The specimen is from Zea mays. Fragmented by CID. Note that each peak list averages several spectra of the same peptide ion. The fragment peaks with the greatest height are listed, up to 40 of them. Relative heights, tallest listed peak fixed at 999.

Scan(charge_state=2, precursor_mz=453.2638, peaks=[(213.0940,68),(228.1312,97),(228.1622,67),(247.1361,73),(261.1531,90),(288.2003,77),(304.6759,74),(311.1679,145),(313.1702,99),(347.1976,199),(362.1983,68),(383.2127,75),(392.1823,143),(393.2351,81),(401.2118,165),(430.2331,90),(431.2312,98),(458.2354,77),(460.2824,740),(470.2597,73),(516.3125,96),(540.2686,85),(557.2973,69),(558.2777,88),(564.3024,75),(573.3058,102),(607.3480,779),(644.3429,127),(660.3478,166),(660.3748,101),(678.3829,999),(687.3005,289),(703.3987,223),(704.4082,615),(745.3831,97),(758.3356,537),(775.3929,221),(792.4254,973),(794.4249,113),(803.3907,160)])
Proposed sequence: LNAFLTAR (near certain, 99%)
Modified residues: none; Molecular formula: C41H68N12O11; Theoretical neutral mass: 904.5131 Da; Bonds covered: 5 of 7
Marked peaks:
mz,ion
678.3829,y6
792.4254,y7
607.3480,y5
460.2824,y4
775.3929,y7-NH3
347.1976,y3
228.1312,b2
261.1531,int FL
362.1983,int FLT